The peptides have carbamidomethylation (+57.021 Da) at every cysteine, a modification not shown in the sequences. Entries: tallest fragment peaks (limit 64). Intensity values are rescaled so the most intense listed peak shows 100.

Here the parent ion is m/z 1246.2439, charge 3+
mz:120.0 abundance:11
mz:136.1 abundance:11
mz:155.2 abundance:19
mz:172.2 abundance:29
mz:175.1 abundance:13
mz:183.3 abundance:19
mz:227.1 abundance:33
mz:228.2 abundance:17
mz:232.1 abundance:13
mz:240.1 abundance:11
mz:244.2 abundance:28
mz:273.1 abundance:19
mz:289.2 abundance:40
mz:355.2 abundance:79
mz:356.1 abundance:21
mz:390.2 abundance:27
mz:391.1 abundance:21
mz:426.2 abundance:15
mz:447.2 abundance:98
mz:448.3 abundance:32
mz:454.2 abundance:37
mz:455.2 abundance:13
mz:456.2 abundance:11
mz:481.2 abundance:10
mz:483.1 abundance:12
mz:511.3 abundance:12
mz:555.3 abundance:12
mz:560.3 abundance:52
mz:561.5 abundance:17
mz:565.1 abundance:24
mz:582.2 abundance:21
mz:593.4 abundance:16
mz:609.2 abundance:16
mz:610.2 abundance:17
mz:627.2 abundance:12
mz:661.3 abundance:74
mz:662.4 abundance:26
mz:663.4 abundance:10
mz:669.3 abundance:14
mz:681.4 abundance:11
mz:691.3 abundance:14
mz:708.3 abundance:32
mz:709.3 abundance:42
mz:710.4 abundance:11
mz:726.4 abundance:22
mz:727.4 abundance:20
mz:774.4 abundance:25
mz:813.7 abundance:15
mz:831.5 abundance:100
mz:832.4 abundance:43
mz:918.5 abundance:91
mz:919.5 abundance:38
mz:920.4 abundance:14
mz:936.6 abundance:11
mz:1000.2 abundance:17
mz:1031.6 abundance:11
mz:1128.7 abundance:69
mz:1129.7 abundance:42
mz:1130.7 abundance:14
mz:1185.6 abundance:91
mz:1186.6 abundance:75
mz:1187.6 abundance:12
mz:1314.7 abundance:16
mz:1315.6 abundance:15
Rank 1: GNM(ox)PEQVPEHM(ox)ASLWGDYTFNDGPLSGLTLGTGGR, fairly high, 90%
Modifications: oxidation on M3 and oxidation on M11
Elemental formula: C161H242N44O55S2
Theoretical neutral mass: 3735.6934 Da
Matched intensity: 60%
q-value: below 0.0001
Residues whose order the peaks leave open: G1-N2, M3-E5, Q6-D22
Annotation: 831.5 (y9); 447.2 (y5); 1185.6 (y13); 918.5 (y10); 1186.6 (y13 isotope); 661.3 (y7); 1128.7 (y12); 560.3 (y6); 832.4 (y9 isotope); 1129.7 (y12 isotope); 289.2 (y3); 919.5 (y10 isotope); 448.3 (y5 isotope); 172.2 (b2); 390.2 (y4); 662.4 (y7 isotope); 774.4 (y8); 565.1 (y12(2+)); 273.1 (b5(2+)); 561.5 (y6 isotope); 593.4 (y13(2+)); 175.1 (y1); 232.1 (y2); 136.1 (immonium Y); 120.0 (immonium F); 1031.6 (y11)

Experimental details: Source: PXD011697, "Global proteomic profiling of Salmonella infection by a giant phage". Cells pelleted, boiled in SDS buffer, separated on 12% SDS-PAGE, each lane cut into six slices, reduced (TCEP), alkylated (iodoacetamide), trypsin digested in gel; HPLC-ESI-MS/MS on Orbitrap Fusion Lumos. Enzymatic digestion was performed using trypsin. The instrument used was Orbitrap Fusion Lumos. Fragment masses are of low resolution, good to about 0.5 m/z.